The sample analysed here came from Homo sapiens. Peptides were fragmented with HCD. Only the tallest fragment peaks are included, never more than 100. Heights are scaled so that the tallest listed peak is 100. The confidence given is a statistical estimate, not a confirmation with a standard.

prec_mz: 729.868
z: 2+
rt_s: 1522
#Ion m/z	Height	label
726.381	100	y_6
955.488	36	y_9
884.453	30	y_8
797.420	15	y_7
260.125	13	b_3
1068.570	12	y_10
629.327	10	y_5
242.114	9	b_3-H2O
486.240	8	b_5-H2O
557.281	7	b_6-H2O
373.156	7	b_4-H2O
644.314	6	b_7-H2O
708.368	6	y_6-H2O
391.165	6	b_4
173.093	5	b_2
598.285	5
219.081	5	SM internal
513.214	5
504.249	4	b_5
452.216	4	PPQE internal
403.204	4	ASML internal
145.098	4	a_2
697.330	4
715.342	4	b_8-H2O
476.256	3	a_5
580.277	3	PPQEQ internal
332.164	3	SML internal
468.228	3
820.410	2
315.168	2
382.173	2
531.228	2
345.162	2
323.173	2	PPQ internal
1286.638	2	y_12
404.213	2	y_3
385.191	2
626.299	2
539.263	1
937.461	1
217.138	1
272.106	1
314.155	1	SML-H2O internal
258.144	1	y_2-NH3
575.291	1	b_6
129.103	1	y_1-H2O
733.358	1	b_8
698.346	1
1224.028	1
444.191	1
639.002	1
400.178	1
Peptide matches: {"TASMLASAPPQEQK": "99%"}
Calculated mass: 1457.7184 Da
Intensity explained: 88%
Backbone bonds with an ion: 9 of 13
Taxon: Homo sapiens
Measured neutral mass: 1457.721 Da